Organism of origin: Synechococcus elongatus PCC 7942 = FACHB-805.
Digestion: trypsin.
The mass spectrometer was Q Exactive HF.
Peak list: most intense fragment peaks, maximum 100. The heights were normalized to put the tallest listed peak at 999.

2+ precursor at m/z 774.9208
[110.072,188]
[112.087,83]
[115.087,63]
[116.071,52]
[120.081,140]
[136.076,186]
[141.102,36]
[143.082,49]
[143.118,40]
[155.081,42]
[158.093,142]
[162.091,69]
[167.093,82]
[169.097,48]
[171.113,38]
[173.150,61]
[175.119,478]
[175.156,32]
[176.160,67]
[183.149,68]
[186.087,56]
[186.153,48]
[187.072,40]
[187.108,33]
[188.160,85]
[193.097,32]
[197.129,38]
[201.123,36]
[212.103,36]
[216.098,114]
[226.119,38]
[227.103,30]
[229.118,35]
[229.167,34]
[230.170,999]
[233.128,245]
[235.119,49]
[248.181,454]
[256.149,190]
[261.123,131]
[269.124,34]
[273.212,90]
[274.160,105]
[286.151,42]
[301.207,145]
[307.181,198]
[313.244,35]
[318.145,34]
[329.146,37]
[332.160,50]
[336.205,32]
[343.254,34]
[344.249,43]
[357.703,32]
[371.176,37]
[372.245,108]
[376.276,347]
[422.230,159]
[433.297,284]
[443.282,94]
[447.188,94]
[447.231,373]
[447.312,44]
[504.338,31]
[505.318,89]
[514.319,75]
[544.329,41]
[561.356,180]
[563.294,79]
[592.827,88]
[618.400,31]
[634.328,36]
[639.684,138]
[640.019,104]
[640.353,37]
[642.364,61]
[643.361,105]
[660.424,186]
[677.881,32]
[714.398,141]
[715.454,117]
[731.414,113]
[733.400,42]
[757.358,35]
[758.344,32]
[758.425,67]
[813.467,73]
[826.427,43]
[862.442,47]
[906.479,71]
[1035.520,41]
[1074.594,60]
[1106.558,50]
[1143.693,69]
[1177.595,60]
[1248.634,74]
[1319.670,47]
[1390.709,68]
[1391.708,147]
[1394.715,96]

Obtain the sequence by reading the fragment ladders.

The 2+ precursor ion, m/z 774.9208, has neutral mass 1547.827 Da.

The y series is read from the C-terminus and starts from water plus a proton (19.018):
y1 175.119: +156.101 = R
y ion 906.479: +731.360 = an open gap
y ion 1035.520: +129.041 = E
y ion 1106.558: +71.038 = A
y ion 1177.595: +71.037 = A
y ion 1248.634: +71.039 = A
What is left from the last y ion to MH+: 300.20 = A with the terminal +229.16

b fragments, read from the N-terminus, starting with one proton (1.007):
b1 301.207: +300.200 = A with the terminal +229.16
b2 372.245: +71.038 = A
b3 443.282: +71.037 = A
b4 514.319: +71.037 = A
b5 643.361: +129.042 = E
b6 714.398: +71.037 = A
b7 813.467: +99.069 = V

Given the precursor mass, the b ion at 813.467 and the y ion at 175.119 break bonds that are 561.26 apart: an open gap

Together the steps give (+229.16)-AAAAEAV{561.26}R, with each open stretch written as its mass.

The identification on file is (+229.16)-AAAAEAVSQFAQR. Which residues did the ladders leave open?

- SQFAQ: calculated 561.255, observed 561.26
The peptide's calculated mass is 1547.826 Da.

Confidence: firm
Assigned peaks:
imm(R-NH3) 112.087
imm(F) 120.081
y1-NH3 158.093
y1 175.119
cleaved tag 230.170
a1 273.212
y2-NH3 286.151
b1 301.207
a2 344.249
b2 372.245
b3 443.282
b4 514.319
b5 643.361
b6 714.398
b7 813.467
y8 906.479
y9 1035.520
y10 1106.558
y11 1177.595
y12 1248.634